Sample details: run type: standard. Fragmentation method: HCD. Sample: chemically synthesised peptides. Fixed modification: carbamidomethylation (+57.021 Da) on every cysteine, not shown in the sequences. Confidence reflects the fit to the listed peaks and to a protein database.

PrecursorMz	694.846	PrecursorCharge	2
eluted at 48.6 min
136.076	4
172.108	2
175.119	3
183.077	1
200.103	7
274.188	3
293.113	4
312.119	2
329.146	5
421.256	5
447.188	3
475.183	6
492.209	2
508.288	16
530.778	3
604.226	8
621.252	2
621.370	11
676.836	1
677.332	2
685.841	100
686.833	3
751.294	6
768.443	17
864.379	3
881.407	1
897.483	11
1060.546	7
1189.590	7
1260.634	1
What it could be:
1) QAEYEFLSFVR: very strong
Mods: none
Molecular formula: C65H93N15O19
Monoisotopic mass: 1387.6772 Da
Observed mass: 1387.677 Da
Matched peaks:
136.076 imm. Y
172.108 a2
175.119 y1
183.077 b2-NH3
200.103 b2
274.188 y2
293.113 internal-EY
312.119 b3-NH3
329.146 b3
421.256 y3
475.183 b4-NH3
492.209 b4
508.288 y4
530.778 y8 2+
604.226 b5-NH3
621.252 b5
621.370 y5
685.841 precursor-H2O 2+
751.294 b6-NH3
768.443 y6
864.379 b7-NH3
881.407 b7
897.483 y7
1060.546 y8
1189.590 y9
1260.634 y10